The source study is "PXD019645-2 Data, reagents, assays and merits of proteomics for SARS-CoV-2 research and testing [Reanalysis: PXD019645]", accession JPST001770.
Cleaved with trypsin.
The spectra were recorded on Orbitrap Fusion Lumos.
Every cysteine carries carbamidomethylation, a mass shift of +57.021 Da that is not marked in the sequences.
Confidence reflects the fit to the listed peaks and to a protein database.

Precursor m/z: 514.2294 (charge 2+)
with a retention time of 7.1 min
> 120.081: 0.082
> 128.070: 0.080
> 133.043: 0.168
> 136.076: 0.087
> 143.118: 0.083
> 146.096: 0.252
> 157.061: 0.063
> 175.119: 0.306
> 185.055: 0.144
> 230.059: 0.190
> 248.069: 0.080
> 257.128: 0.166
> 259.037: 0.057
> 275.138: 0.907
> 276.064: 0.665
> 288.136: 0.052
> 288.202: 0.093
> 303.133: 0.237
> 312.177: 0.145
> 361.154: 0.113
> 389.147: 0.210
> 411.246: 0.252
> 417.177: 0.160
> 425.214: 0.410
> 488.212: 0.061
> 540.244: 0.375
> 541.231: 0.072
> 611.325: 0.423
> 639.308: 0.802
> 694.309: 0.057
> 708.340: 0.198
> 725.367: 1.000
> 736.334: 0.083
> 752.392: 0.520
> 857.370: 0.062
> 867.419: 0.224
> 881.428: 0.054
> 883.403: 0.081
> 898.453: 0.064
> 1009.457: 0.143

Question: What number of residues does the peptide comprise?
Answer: Peptide length = 8 residues.

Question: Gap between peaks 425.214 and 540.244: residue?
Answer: The interval measures 115.030 and matches aspartate (D), residue mass 115.027.

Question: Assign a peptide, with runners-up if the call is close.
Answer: {"CDIVDYSR": 0.99}

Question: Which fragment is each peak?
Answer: 639.308 = y5; 276.064 = b2; 752.392 = y6; 425.214 = y3; 540.244 = y4; 175.119 = y1; 867.419 = y7; 389.147 = b3; 133.043 = a1; 361.154 = a3; 136.076 = imm Y; 248.069 = a2; 488.212 = b4